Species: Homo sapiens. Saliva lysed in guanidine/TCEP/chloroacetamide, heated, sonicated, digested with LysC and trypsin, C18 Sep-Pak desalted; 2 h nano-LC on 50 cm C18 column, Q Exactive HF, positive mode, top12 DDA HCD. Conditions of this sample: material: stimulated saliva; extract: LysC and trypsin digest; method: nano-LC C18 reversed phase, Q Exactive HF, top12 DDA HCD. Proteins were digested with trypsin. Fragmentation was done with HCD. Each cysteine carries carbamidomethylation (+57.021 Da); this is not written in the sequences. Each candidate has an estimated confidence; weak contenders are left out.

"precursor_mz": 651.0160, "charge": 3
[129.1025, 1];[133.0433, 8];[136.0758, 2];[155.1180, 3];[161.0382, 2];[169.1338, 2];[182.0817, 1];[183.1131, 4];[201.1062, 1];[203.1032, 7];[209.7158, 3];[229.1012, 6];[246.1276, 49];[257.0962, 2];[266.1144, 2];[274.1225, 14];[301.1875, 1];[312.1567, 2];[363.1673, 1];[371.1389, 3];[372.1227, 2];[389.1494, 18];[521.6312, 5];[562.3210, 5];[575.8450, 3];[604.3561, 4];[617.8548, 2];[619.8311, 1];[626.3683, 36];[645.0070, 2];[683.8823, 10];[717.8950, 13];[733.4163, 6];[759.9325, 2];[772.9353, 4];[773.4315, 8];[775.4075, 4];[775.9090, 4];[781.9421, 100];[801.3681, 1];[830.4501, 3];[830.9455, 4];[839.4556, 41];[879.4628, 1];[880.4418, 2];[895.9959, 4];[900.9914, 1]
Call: CLDPVDTPNPTRRKPGK (90%)
PTMs: only the fixed ones | Calculated monoisotopic mass: 1950.0105 Da | Species: Homo sapiens | Residues whose order the peaks leave open: P8-K14, P15-K17
Ions assigned: 129.1025 y1-H2O, 133.0433 a1, 246.1276 a2, 274.1225 b2, 301.1875 y3, 312.1567 internal DPV, 371.1389 b3-H2O, 389.1494 b3, 521.6312 y14³⁺, 575.8450 y10²⁺, 617.8548 y11-NH3²⁺, 626.3683 y11²⁺, 645.0070 parent-H2O³⁺, 683.8823 y12²⁺, 733.4163 y13²⁺, 772.9353 y14-H2O²⁺, 773.4315 y14-NH3²⁺, 781.9421 y14²⁺, 830.4501 y15-H2O²⁺, 830.9455 y15-NH3²⁺, 839.4556 y15²⁺, 895.9959 y16²⁺